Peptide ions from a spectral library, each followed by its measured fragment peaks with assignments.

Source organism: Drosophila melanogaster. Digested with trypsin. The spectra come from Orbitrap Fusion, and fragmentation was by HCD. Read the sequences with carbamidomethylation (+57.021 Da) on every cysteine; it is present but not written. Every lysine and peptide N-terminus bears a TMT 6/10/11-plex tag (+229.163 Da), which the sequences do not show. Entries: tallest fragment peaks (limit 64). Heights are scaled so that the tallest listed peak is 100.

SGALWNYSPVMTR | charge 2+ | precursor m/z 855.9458
230.169 | 100 [whole tag]
110.071 | 71
558.343 | 55 [b4+]
175.118 | 53 [y1+]
1552.757 | 51
136.075 | 48 [immonium Y]
227.957 | 47
445.260 | 47 [b3+]
329.171 | 35
685.329 | 34
120.081 | 33
343.670 | 31
548.272 | 31
376.276 | 29
858.469 | 26 [b6+]
1556.761 | 25
967.467 | 25 [y8+]
1108.561 | 25 [b8+]
193.097 | 24
343.168 | 24
197.128 | 23
417.203 | 23
402.704 | 23
498.736 | 22
1153.541 | 21 [y9+]
1555.763 | 21
227.967 | 20
1481.726 | 20
1266.625 | 20 [y10+]
200.139 | 19
1108.665 | 19
513.333 | 19
1021.528 | 17 [b7+]
744.423 | 17 [b5+]
729.343 | 17
1394.688 | 16 [y12+]
1535.740 | 16
716.431 | 15 [a5+]
853.420 | 15 [y7+]
603.326 | 15 [y5+]
417.267 | 15 [a3+]
317.203 | 14 [b1+]
604.776 | 14
301.129 | 14
847.447 | 13
940.277 | 12
506.315 | 12
183.149 | 12
1555.587 | 12
530.348 | 12 [a4+]
284.160 | 11 [internal SPV]
374.225 | 11 [b2+]
147.089 | 11
453.197 | 11
232.373 | 11
113.071 | 11
768.465 | 11
833.398 | 11
159.091 | 10 [immonium W]
179.074 | 10
163.516 | 10
242.149 | 10 [internal GAL]
796.678 | 9
308.469 | 9
Match confidence: high

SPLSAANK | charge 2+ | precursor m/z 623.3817
230.170 | 100 [whole tag]
110.071 | 70
929.561 | 47 [y7+]
317.202 | 32 [b1+]
719.425 | 29 [y5+]
463.308 | 22
1087.643 | 22
376.275 | 21 [y1+]
289.207 | 21 [a1+]
1091.640 | 21
543.332 | 21
176.159 | 16
561.356 | 15 [y3+]
227.962 | 15
614.886 | 14
1016.596 | 14
175.119 | 13
304.161 | 13
632.393 | 12 [y4+]
904.463 | 12
1070.637 | 11
687.425 | 11
903.461 | 11
329.238 | 10
183.149 | 10
832.507 | 9 [y6+]
593.385 | 9
188.159 | 9
159.076 | 9
527.338 | 8 [b3+]
614.372 | 8 [b4+]
490.317 | 7 [y2+]
657.414 | 7 [a5+]
428.306 | 7
613.858 | 7
555.274 | 7
175.156 | 7
545.349 | 7
1090.646 | 7
685.406 | 6 [b5+]
499.343 | 6 [a3+]
520.764 | 6
211.144 | 6
546.341 | 5
871.468 | 5
280.166 | 5
313.243 | 5
613.353 | 5
331.217 | 5
398.542 | 5
760.437 | 5
173.150 | 5
176.165 | 5
463.333 | 5
1007.041 | 5
150.707 | 5
163.261 | 5
628.308 | 5
186.153 | 5
576.390 | 4
772.432 | 4
119.911 | 4
564.282 | 4
151.322 | 4
Match confidence: high